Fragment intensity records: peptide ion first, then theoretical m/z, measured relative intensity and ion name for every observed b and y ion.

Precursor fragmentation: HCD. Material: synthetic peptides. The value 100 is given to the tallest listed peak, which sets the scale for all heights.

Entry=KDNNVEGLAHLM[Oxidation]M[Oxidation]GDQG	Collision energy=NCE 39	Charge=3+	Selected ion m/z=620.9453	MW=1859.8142
204.0979:22 [y2]
244.1292:29 [b2]
286.1454:11 [b5²⁺]
350.6667:9 [b6²⁺]
358.1721:21 [b3]
472.2150:98 [b4]
539.7675:100 [b10²⁺]
571.2834:78 [b5]
596.3094:38 [b11²⁺]
669.8271:64 [b12²⁺]
700.3260:16 [b6]
757.3475:54 [b7]
870.4316:28 [b8]
941.4687:76 [b9]
1078.5276:17 [b10]
$$$$

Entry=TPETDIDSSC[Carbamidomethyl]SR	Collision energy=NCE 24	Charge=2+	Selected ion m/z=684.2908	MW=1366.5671
175.1190:3 [y1]
199.1077:22 [b2]
262.1510:3 [y2]
328.1503:25 [b3]
422.1816:5 [y3]
429.1980:15 [b4]
509.2137:9 [y4]
520.7193:1 [y9²⁺]
544.2249:24 [b5]
585.2406:10 [y10²⁺]
596.2457:31 [y5]
633.7670:100 [y11²⁺]
657.3090:18 [b6]
711.2726:64 [y6]
772.3359:14 [b7]
824.3567:30 [y7]
859.3680:2 [b8]
939.3836:37 [y8]
946.4000:1 [b9]
1040.4313:44 [y9]
1106.4307:1 [b10]
1169.4739:25 [y10]
1266.5266:2 [y11]
$$$$

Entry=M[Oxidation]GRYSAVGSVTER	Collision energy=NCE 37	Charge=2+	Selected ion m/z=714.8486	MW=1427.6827
175.1190:100 [y1]
304.1616:11 [y2]
405.2092:11 [y3]
641.3309:45 [y12²⁺]
648.3311:53 [y6]
747.3995:29 [y7]
818.4366:39 [y8]
905.4687:50 [y9]
925.4196:17 [b9]
1024.4880:11 [b10]
1068.5320:43 [y10]
$$$$

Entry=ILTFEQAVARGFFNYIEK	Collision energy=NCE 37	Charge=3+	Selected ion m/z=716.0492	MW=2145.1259
147.1128:58 [y1]
227.1754:100 [b2]
276.1554:69 [y2]
328.2231:14 [b3]
389.2395:33 [y3]
552.3028:16 [y4]
622.8248:5 [y10²⁺]
666.3457:11 [y5]
672.3589:9 [y11²⁺]
707.8775:19 [y12²⁺]
732.3926:11 [b6]
771.9068:25 [y13²⁺]
813.4141:8 [y6]
836.4281:32 [y14²⁺]
909.9623:20 [y15²⁺]
960.4825:34 [y7]
960.4861:34 [y16²⁺]
1017.0282:12 [y17²⁺]
1017.5040:12 [y8]
1173.6051:5 [y9]
1244.6422:12 [y10]
1343.7107:10 [y11]
1414.7478:14 [y12]
1542.8064:5 [y13]
$$$$

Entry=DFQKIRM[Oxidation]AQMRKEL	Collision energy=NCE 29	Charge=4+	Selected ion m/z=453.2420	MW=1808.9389
132.1019:66 [y1]
263.1026:25 [b2]
391.1612:4 [b3]
393.5426:8 [y9³⁺]
394.7243:11 [b6²⁺]
431.2373:36 [y10³⁺]
438.2420:25 [y7²⁺]
473.9356:73 [y11³⁺]
516.6218:100 [y12³⁺]
560.2887:60 [b13³⁺]
565.6446:43 [y13³⁺]
589.8102:16 [y9²⁺]
646.3523:20 [y10²⁺]
710.3998:16 [y11²⁺]
$$$$

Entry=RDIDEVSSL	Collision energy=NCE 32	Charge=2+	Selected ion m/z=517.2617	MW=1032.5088
132.1019:26 [y1]
219.1339:39 [y2]
272.1353:2 [b2]
306.1660:5 [y3]
315.1481:2 [b5²⁺]
364.6823:1 [b6²⁺]
385.2194:2 [b3]
405.2344:1 [y4]
408.1983:4 [b7²⁺]
500.2463:31 [b4]
629.2889:100 [b5]
728.3574:45 [b6]
815.3893:31 [b7]
902.4214:16 [b8]
$$$$

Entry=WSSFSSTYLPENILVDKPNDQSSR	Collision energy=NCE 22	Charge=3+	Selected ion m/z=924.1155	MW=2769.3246
175.1190:1 [y1]
262.1510:1 [y2]
274.1186:36 [b2]
349.1830:1 [y3]
361.1506:11 [b3]
402.1858:1 [y7²⁺]
466.2332:9 [y8²⁺]
477.2416:9 [y4]
508.2191:9 [b4]
523.7467:3 [y9²⁺]
573.2809:3 [y10²⁺]
592.2686:1 [y5]
595.2511:8 [b5]
629.8229:3 [y11²⁺]
682.2831:3 [b6]
686.3650:1 [y12²⁺]
743.3864:3 [y13²⁺]
783.3308:3 [b7]
803.3642:9 [y7]
807.9077:1 [y14²⁺]
856.4341:100 [y15²⁺]
912.9761:53 [y16²⁺]
931.4592:5 [y8]
946.3941:4 [b8]
994.5078:42 [y17²⁺]
1045.0316:28 [y18²⁺]
1046.4861:5 [y9]
1059.4781:6 [b9]
1088.5476:36 [y19²⁺]
1090.0389:4 [b19²⁺]
1132.0637:43 [y20²⁺]
1145.5546:2 [y10]
1147.5524:1 [b20²⁺]
1205.5979:16 [y21²⁺]
1249.1139:29 [y22²⁺]
1258.6385:2 [y11]
1292.6299:11 [y23²⁺]
1512.7006:1 [b13]
1711.8610:1 [y15]
$$$$